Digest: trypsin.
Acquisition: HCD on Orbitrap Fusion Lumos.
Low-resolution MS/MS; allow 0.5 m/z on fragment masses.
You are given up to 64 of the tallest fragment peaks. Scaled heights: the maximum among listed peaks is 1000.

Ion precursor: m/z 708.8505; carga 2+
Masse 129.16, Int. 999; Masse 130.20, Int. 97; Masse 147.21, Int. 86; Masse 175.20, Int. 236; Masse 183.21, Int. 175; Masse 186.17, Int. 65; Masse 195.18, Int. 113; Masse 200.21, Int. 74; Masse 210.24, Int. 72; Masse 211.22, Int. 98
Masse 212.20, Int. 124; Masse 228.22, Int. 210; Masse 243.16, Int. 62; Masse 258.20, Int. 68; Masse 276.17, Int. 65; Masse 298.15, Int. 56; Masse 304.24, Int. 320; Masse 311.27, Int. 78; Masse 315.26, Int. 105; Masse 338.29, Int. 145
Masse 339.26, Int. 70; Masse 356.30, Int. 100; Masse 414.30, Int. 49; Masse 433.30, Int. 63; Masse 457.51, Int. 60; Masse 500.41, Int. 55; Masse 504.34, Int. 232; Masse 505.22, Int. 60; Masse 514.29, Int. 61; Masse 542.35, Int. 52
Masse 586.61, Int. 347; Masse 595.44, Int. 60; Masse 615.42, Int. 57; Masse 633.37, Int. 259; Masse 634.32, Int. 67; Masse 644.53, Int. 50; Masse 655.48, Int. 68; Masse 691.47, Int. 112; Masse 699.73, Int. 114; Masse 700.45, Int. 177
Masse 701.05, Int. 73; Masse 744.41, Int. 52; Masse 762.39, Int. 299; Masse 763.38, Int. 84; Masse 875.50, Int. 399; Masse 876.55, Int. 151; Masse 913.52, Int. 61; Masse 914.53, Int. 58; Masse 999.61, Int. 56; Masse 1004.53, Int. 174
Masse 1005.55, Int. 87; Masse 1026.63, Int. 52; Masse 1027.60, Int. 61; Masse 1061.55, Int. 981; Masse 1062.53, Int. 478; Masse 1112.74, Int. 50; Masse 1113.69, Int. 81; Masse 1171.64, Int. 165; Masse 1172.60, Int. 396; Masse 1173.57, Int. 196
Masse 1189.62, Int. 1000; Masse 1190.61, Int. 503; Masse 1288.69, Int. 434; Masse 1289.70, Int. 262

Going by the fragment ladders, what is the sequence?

For the precursor at m/z 708.8505 in charge state 2+, the neutral mass is 1415.686 Da.

y series, read from the C-terminus, starting from water plus a proton (19.018):
y1 175.20: +156.18 = R
y2 304.24: +129.04 = E
y3 433.30: +129.06 = E
y4 504.34: +71.04 = A
y5 633.37: +129.03 = E
y6 762.39: +129.02 = E
y7 875.50: +113.11 = L/I
y8 1004.53: +129.03 = E
y9 1061.55: +57.02 = G
y10 1189.62: +128.07 = K/Q
y11 1288.69: +99.07 = V
Final y -> MH+: 128.00 = K/Q

b ions: N-terminus first, starting mass one proton (1.007):
b2 228.22: +227.21 = possibly A + R, or K/Q + V, or L/I + N
b3 356.30: +128.08 = K/Q
b? 542.35: +186.05 = possibly W, or A + D, or E + G, or S + V
b? 655.48: +113.13 = L/I
b? 913.52: +258.04 = a gap consistent with E + E
b? 1113.69: +200.17 = possibly A + E, or L/I + S, or T + V
Beyond the last b ion, up to the whole peptide (MH+, less water): 284.99 = possibly E + R, or V + W

The peptide in the match is KVQGELEEAEER, at 1415.689 Da by calculation. Telling L from I or K from Q takes more than these masses.

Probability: 99%
Fragment assignments: y1 (175.20), y2 (304.24), y3 (433.30), y4 (504.34), y5 (633.37), y6 (762.39), y7 (875.50), y8 (1004.53), y9 (1061.55), y10 (1189.62), y10 2+ (595.44), y11 (1288.69), b2 (228.22), b3 (356.30), b5 (542.35), b6 (655.48), b8 (913.52), b10 (1113.69), y5-H2O (615.42), y6-H2O (744.41), y10-H2O (1171.64), y10-NH3 (1172.60), b2-H2O (210.24), b2-NH3 (211.22), b3-H2O (338.29), a2 (200.21), a5 (514.29), precursor-H2O 2+ (699.73), y4 isotope (505.22), y5 isotope (634.32), y6 isotope (763.38), y7 isotope (876.55), y8 isotope (1005.55), y9 isotope (1062.53), y10-NH3 isotope (1173.57), y10 isotope (1190.61), y11 isotope (1289.70)